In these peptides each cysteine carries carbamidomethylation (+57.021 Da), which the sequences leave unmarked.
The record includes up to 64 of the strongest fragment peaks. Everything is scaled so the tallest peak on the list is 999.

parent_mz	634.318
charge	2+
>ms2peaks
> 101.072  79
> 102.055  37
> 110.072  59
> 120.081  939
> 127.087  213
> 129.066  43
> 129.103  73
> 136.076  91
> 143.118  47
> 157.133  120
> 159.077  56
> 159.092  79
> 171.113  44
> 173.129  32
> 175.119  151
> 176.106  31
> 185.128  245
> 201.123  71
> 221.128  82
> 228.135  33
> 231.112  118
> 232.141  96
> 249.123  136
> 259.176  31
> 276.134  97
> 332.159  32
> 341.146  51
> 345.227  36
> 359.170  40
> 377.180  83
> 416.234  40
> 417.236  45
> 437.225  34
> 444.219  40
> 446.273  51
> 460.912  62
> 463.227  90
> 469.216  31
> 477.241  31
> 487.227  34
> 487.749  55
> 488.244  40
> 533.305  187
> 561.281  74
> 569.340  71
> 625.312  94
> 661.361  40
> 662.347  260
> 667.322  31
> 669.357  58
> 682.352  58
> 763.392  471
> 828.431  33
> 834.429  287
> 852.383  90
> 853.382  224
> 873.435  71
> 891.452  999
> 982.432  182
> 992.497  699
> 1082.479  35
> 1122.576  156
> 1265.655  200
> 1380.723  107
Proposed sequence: GAFTGATESTLGR [high, 99%]
Mods: none | Chemical formula: C53H86N16O20 | Calculated monoisotopic mass: 1266.6204 Da | Bond coverage: 11 of 12 | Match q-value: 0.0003 | Species: Pseudomonas aeruginosa | Precursor neutral mass: 1266.621 Da | Order not fixed by the main ion series: G1-A2
Fragment matches:
a(2)	101.072
imm. E	102.055
imm. F	120.081
b(2)	129.066
internal LG-CO	143.118
internal TG	159.077
internal LG	171.113
y(1)	175.119
internal FT-CO	221.128
internal FT-H2O	231.112
y(2)	232.141
internal FT	249.123
b(3)	276.134
y(3)	345.227
b(4)-H2O	359.170
b(4)	377.180
y(9)-H2O++	437.225
y(4)	446.273
b(6)-H2O	487.227
y(10)-H2O++	487.749
y(10)-NH3++	488.244
y(5)	533.305
y(11)-H2O++	561.281
prec-H2O++	625.312
y(6)	662.347
y(7)	763.392
y(8)	834.429
y(9)-H2O	873.435
y(9)	891.452
y(10)	992.497

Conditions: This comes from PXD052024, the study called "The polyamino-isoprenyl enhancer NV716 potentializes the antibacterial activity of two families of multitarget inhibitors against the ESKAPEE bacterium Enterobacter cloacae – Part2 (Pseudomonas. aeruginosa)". The sample material stems from Pseudomonas aeruginosa BWHPSA046. Enzymatic digestion was performed using trypsin. Instrument = Q Exactive Plus. Where isotope peaks gave a fragment's charge, it was converted to its singly charged m/z.